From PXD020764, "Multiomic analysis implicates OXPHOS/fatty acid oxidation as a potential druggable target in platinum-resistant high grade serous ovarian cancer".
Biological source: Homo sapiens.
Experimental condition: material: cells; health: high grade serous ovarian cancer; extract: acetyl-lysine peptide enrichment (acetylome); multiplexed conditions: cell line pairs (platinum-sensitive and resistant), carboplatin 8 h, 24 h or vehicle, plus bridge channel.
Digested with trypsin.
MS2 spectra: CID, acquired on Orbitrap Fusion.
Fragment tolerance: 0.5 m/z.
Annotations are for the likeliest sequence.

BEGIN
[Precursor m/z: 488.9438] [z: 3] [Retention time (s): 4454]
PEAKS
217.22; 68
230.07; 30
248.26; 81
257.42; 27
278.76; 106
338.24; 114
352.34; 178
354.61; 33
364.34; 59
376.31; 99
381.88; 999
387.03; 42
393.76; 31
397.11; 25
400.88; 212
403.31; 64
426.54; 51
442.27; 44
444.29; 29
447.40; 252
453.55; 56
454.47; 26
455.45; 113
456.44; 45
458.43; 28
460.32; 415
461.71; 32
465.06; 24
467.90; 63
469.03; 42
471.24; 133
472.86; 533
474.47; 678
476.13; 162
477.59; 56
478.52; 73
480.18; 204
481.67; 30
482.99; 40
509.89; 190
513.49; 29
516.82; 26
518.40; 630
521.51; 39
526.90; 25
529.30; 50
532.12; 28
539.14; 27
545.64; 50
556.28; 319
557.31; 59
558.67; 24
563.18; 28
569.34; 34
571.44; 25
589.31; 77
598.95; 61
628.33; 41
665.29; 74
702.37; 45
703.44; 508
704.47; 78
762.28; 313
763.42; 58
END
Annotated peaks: 376.31 y_3, 447.40 y_4, 518.40 y_5, 665.29 y_6, 762.28 y_7, 381.88 y_7++, 455.45 y_8++, 556.28 b_3, 278.76 b_3++, 703.44 b_4, 352.34 b_4++, 400.88 b_5++, 474.47 b_6++, 509.89 b_7++, 557.31 b_3 iso1, 704.47 b_4 iso1, 763.42 y_7 iso1
Match: [TMT6plex]-VGK[Acetyl]FPFAANSR (almost certain)
Formula: C65[13C]4H106N17[15N]O17
Share of listed intensity explained: 60%
Organism: Homo sapiens
Residues whose order the peaks leave open: V1-K3, N9-R11